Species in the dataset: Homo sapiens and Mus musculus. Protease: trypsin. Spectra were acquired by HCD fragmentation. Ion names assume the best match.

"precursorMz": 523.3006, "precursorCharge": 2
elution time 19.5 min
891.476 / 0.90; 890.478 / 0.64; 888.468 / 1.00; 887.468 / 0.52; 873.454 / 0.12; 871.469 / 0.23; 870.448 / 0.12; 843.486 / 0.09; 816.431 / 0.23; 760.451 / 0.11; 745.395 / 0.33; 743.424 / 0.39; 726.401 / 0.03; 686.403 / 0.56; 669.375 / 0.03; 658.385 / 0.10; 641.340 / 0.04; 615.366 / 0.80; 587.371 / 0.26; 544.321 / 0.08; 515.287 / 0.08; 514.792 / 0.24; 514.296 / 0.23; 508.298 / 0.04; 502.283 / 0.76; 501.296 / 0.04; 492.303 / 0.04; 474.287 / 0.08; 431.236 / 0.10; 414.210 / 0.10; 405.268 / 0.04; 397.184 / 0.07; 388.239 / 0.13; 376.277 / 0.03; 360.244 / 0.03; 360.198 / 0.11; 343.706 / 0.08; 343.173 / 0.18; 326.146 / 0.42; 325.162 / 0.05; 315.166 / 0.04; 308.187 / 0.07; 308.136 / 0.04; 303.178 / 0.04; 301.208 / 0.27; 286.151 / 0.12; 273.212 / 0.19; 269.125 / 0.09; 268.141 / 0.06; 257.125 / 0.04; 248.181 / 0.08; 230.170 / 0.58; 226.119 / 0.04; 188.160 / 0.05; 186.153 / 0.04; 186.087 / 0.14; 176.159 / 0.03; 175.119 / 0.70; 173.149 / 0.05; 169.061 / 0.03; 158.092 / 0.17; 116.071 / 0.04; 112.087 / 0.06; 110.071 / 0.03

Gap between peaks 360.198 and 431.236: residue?
The observed gap, 71.038, agrees with the residue mass of alanine (A), 71.037.

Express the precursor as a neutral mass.
Neutral mass: 1044.587 Da; formula: (m/z − 1.00728) × 2.

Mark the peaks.
y1 175.12
y2 303.18
y3 360.20
y4 431.24
y5 544.32
y7 745.40
b1 301.21
b2 388.24
b3 502.28
b4 615.37
b5 686.40
b6 743.42
y1-NH3 158.09
y2-NH3 286.15
y3-NH3 343.17
y4-NH3 414.21
y6-NH3 641.34
b5-NH3 669.38
b6-NH3 726.40
a1 273.21
a2 360.24
a3 474.29
a4 587.37
precursor-H2O++ 514.30
precursor-NH3++ 514.79
int. GQ 186.09
int. AGQ 257.13
int. SNL 315.17
immonium R-NH3 112.09
cleaved tag 230.17

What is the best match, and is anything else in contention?
- [TMT6plex]-ASNLAGQR | 99%

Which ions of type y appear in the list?
y1, y2, y3, y4, y5 and y7.

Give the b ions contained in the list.
b1, b2, b3, b4, b5 and b6.

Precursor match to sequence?
The m/z should be 523.3012 in theory, so the error is -1.2 ppm.